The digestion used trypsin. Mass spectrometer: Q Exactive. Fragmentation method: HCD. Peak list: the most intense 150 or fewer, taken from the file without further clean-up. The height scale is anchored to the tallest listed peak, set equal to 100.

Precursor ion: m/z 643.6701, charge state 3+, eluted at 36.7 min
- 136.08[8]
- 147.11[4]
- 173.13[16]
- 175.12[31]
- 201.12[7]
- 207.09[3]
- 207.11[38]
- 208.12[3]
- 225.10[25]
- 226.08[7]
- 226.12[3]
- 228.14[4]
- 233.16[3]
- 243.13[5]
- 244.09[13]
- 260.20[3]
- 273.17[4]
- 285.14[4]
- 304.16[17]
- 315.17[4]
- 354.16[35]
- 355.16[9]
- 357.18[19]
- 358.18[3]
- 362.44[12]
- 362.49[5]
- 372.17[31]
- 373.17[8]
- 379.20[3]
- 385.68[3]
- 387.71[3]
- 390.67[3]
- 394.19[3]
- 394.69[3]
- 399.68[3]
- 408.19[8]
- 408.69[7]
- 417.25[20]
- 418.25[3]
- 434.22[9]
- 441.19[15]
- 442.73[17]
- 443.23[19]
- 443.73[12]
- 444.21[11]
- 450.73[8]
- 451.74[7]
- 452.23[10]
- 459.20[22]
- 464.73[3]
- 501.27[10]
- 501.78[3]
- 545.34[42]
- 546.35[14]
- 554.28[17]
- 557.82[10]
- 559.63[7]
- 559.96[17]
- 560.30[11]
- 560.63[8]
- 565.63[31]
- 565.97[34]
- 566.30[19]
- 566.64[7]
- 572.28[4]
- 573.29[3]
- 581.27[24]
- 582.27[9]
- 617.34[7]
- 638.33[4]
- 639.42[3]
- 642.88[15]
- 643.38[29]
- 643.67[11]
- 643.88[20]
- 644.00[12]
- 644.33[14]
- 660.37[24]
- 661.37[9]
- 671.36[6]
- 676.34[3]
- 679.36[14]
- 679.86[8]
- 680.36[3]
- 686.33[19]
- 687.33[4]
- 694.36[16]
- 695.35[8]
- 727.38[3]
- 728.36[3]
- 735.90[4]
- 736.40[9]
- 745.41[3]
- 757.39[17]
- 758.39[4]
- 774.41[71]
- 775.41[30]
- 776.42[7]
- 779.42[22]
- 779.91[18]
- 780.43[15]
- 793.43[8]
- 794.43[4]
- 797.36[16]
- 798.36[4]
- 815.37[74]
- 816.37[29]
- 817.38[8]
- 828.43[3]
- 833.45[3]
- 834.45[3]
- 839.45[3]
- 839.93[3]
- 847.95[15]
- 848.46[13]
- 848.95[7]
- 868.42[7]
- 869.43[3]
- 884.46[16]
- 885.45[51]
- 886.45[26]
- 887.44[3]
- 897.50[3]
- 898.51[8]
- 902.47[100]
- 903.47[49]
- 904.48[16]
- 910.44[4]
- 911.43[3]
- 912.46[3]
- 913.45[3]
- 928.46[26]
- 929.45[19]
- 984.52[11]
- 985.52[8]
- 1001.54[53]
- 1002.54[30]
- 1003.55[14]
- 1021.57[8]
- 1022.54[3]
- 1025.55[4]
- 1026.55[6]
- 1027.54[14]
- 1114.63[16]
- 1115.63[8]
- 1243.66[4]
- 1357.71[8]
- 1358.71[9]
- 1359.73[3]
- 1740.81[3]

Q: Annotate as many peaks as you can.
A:
SI-CO internal 173.13
y1 175.12
SI internal 201.12
a2 207.11
a2+i 208.12
HS internal 225.10
NE-H2O internal 226.08
IN internal 228.14
NE internal 244.09
y4^2 273.17
FH internal 285.14
y2 304.16
SIN internal 315.17
b3-H2O 354.16
b3-H2O+i 355.16
INE internal 357.18
NDK internal 358.18
b3 372.17
b3+i 373.17
y6-NH3^2 379.20
y6^2 387.71
b7-NH3^2 399.68
b7^2 408.19
b7^2+i 408.69
y3 417.25
y3+i 418.25
b4-H2O 441.19
y7-H2O^2 442.73
y7-NH3^2 443.23
y7-NH3^2+i 443.73
b4 459.20
b8^2 464.73
y8^2 501.27
y8^2+i 501.78
y4 545.34
y4+i 546.35
b5-H2O 554.28
y9^2 557.82
y14^3 565.63
y14^3+i 565.97
y14^3+2i 566.30
y14^3+3i 566.64
b5 572.28
b5+i 573.29
precursor^3 643.67
precursor^3+i 644.00
precursor^3+2i 644.33
y5 660.37
y11^2 679.36
y11^2+i 679.86
y11^2+2i 680.36
b6 686.33
b6+i 687.33
y12-NH3^2 727.38
y12^2 735.90
y6-NH3 757.39
y6-NH3+i 758.39
y6 774.41
y6+i 775.41
y6+2i 776.42
y13^2 779.42
y13^2+i 779.91
b7-H2O 797.36
b7-H2O+i 798.36
b7 815.37
b7+i 816.37
b7+2i 817.38
y14^2 847.95
y14^2+i 848.46
y14^2+2i 848.95
y7-H2O 884.46
y7-NH3 885.45
y7-NH3+i 886.45
y7-NH3+2i 887.44
y7 902.47
y7+i 903.47
y7+2i 904.48
b8-H2O 910.44
b8-NH3 911.43
b8 928.46
y8-NH3 984.52
y8-NH3+i 985.52
y8 1001.54
y8+i 1002.54
y8+2i 1003.55
y9 1114.63
y9+i 1115.63
y10 1243.66
y11 1357.71
y11+i 1358.71

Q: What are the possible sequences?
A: SFHSINELVQNDKIER (very strong, 99%)